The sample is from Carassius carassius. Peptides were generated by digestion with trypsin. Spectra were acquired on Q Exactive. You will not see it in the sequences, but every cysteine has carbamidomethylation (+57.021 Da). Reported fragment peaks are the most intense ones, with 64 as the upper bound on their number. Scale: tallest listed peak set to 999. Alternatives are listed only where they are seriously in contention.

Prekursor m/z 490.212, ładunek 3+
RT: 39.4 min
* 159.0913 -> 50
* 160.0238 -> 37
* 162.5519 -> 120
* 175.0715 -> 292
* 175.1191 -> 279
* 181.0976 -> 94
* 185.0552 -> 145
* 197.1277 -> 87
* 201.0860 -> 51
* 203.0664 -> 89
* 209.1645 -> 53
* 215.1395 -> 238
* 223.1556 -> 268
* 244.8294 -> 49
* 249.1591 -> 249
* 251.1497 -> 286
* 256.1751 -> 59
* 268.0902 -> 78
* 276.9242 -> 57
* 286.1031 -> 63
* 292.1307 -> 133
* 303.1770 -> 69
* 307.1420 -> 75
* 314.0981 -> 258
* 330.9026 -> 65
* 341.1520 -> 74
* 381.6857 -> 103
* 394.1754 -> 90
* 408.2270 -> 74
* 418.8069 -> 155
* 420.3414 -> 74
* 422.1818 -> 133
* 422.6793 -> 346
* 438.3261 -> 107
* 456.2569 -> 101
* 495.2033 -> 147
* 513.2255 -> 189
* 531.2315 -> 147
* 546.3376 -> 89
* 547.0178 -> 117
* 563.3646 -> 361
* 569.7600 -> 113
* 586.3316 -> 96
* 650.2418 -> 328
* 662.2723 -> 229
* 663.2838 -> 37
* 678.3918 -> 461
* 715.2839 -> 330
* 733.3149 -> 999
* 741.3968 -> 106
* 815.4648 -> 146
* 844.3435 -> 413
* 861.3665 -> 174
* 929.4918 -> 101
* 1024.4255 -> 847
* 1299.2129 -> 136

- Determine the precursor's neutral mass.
  It is 1467.614 Da, since (m/z − 1.00728) × 3 gives that value.

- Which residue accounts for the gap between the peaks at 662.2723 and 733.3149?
  Peak-to-peak difference 71.0426; matches alanine (A), residue mass 71.0371.

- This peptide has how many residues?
  Its length is 12 residues.

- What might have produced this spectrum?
  - DSELYQAMHSCK (99%)

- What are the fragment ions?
  307.14 -> y2, 394.18 -> y3, 531.23 -> y4, 662.27 -> y5, 733.31 -> y6, 861.37 -> y7, 1024.43 -> y8, 203.07 -> b2, 513.23 -> y4-H2O, 844.34 -> y7-NH3, 422.18 -> y7-H2O++, 422.68 -> y7-NH3++, 185.06 -> b2-H2O, 314.10 -> b3-H2O, 175.07 -> a2